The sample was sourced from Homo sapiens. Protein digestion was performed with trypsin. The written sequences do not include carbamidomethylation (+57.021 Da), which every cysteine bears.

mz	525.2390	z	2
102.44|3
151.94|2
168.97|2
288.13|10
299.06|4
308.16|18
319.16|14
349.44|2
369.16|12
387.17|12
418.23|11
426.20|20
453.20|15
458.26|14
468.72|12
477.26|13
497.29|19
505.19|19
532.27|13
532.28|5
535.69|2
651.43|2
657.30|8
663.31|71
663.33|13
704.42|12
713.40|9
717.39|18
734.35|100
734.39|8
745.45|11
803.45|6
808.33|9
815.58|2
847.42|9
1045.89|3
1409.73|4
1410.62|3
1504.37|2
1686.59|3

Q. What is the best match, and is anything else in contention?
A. EWAMNVGDK - very high, 99%

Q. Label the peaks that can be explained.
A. a2 = 288.13 | y3 = 319.16 | b3-H2O = 369.16 | b3 = 387.17 | y4 = 418.23 | y5 = 532.27 | y6 = 663.31 | y7 = 734.35

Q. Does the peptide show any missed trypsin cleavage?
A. No site was missed.

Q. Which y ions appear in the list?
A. y3, y4, y5, y6 and y7.

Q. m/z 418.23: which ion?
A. The peak at m/z 418.23 is the ion y4, which here means the last 4 residues (VGDK), charge 1+.